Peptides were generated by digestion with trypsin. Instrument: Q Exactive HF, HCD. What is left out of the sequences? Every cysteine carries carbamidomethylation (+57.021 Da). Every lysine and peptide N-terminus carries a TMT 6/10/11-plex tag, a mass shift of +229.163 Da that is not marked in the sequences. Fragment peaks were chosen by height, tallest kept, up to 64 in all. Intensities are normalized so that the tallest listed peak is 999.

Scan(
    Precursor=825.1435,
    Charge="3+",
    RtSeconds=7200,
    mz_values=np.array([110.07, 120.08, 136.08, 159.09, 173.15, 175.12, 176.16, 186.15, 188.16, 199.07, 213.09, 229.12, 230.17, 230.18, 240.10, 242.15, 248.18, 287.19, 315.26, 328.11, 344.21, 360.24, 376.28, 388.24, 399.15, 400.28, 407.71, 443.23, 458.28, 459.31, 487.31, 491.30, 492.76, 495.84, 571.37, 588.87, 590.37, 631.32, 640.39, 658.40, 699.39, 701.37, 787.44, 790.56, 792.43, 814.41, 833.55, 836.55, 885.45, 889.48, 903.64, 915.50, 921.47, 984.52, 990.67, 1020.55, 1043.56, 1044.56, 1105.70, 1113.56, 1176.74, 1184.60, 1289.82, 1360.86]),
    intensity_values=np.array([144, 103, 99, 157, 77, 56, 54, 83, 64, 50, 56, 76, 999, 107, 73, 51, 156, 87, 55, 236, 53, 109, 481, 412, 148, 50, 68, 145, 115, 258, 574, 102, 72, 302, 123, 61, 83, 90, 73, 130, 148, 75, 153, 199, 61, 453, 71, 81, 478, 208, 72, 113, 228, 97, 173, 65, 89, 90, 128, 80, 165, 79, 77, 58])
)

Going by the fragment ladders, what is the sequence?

The precursor, m/z 825.1435 with charge state 3+, has neutral mass 2472.409 Da.

y series | from C-terminus | start H2O + H+ (19.018):
y1 376.28: +357.26 = K(+229.16)
y3 790.56: +414.28 = a gap that could be G + K(+229.16)
y4 903.64: +113.08 = L/I
y5 990.67: +87.03 = S
y6 1105.70: +115.03 = D
y7 1176.74: +71.04 = A
y8 1289.82: +113.08 = L/I
y9 1360.86: +71.04 = A
Last y ion to MH+: 1112.56 = a stretch that the mass alone does not identify

b ladder, starting at 1.007 for a proton, read from the N-terminus:
b1 287.19: +286.18 = G with the terminal +229.16
b2 388.24: +101.05 = T
b3 487.31: +99.07 = V
b5 699.39: +212.08 = a gap that could be D + P
b6 814.41: +115.02 = D
b7 885.45: +71.04 = A
b8 984.52: +99.07 = V
b9 1113.56: +129.04 = E
b10 1184.60: +71.04 = A

Result: GTV<212.08>DAVEALADSL<414.28>K, incomplete where a mass is shown. Each L may be isoleucine.

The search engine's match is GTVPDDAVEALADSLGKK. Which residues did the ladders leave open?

The gap of 212.08 is PD, calculated 212.080.
The gap of 414.28 is GK[+229.1629], calculated 414.279.
Total: 2472.404 Da calculated, 2472.409 Da from the precursor.

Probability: 0.99
Ion assignments: int PD = 213.09; int VE = 229.12; whole tag = 230.17; b1 = 287.19; int PDD = 328.11; a2 = 360.24; y1 = 376.28; b2 = 388.24; int PDDA = 399.15; a3 = 459.31; b3 = 487.31; y5 2+ = 495.84; y7 2+ = 588.87; b5 = 699.39; y3 = 790.56; b6 = 814.41; b7 = 885.45; y4 = 903.64; b8 = 984.52; y5 = 990.67; y6 = 1105.70; b9 = 1113.56; y7 = 1176.74; b10 = 1184.60; y8 = 1289.82; y9 = 1360.86